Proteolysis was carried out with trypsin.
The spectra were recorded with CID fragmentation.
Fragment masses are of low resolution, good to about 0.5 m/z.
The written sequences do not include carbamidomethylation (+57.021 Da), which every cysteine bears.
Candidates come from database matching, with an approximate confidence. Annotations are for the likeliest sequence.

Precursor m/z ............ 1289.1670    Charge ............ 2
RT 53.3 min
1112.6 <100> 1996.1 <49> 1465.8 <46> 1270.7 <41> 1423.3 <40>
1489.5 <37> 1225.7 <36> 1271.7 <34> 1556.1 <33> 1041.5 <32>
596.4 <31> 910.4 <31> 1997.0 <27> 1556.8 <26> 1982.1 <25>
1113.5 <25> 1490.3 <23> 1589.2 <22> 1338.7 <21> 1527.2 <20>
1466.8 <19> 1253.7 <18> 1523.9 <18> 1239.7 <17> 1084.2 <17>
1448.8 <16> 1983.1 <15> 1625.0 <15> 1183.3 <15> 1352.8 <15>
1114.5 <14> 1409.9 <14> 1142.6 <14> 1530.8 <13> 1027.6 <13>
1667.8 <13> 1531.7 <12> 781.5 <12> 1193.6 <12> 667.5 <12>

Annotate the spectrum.
y5 596.4, y6 667.5, y7 781.5, y8 910.4, y9 1041.5, y20^2 1084.2, y10 1112.6, y10 iso1 1113.5, y22^2 1183.3, y11 1225.7, b12 1239.7, y12 1338.7, b13 1352.8, y13 1409.9, b14-NH3 1448.8, b14 1465.8, b14 iso1 1466.8, y14 1523.9, y15 1625.0, b19 1982.1, b19 iso1 1983.1, y18 1996.1, y18 iso1 1997.0

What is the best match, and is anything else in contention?
VLVVGNPCNTNALIAMENAPNIPR, 99%